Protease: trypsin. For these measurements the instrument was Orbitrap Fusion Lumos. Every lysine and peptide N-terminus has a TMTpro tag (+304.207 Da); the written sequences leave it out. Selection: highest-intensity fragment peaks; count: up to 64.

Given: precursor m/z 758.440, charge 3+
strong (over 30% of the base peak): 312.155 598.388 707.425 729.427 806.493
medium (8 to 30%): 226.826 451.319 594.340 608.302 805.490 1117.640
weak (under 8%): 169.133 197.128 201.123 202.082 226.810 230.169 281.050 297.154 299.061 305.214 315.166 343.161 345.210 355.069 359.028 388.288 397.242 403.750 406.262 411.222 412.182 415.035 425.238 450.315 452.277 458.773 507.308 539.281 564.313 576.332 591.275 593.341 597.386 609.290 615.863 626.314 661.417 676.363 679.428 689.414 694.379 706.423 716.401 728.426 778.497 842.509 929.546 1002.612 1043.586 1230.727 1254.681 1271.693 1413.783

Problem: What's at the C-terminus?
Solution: Lysine (K).

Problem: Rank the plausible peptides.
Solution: TTSIVPVDLNSLMFK (very high)

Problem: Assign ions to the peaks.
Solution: 806.493 b5; 707.425 b4; 598.388 y2; 312.155 int. PVD; 729.427 y3; 451.319 y1; 594.340 b3; 1117.640 b8; 539.281 int. PVDLN; 842.509 y4; 689.414 b4-H2O; 425.238 int. PVDL; 1002.612 b7; 929.546 y5; 679.428 a4; 626.314 int. PVDLNS; 397.242 int. SIVP; 778.497 a5; 576.332 b3-H2O; 1043.586 y6; 305.214 intact tag; 197.128 int. VP; 169.133 int. VP-CO; 315.166 int. LNS; 202.082 int. NS; 297.154 int. LNS-H2O; 507.308 b2; 406.262 b1; 411.222 int. VPVD; 1230.727 b9; 201.123 int. SI; 343.161 int. DLN; 1413.783 b11-H2O; 1271.693 y8; 1254.681 y8-NH3

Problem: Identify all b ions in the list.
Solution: b1, b2, b3, b4, b5, b7, b8 and b9.

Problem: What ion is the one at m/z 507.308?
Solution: m/z 507.308 is labelled b2, which refers to the first 2 residues (TT), charge 1+.